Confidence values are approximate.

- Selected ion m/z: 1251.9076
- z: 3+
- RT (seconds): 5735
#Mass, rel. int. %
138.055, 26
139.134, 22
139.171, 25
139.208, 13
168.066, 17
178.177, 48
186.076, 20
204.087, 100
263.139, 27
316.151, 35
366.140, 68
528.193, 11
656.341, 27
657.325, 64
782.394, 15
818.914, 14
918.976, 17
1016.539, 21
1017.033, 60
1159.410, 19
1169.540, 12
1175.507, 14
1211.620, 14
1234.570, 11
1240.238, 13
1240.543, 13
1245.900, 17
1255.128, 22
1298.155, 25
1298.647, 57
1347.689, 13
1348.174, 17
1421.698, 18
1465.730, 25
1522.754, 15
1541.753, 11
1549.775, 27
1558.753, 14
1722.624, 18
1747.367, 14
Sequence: SC(+57.02)GSSC(+57.02)ADSFVSSSSSQPVSIFSTSQ(+0.98)VHDLIFWR
Est. probability: 80%
Alternatives: SC(+57.02)GSSC(+57.02)ADSFVSSSSSQPVSLFSTSQ(+0.98)VHDLIFWR (5%)
The sequence fits with Ile and with Leu.
Observed mass: 3752.701 Da
Annotation (first sequence): y13++ at 818.914; y15++ at 918.976; y17++ at 1017.033; y21++ at 1211.620; y22++ at 1255.128; y23++ at 1298.647; y24++ at 1348.174; y25++ at 1421.698; y27++ at 1522.754; y28-NH3++ at 1549.775; p-H2O+++ at 1245.900; int SQ(+0.98)V at 316.151

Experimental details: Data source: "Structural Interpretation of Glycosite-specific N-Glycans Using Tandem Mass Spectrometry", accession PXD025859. The protease here was trypsin. Data were collected with HCD fragmentation on Orbitrap Fusion Lumos.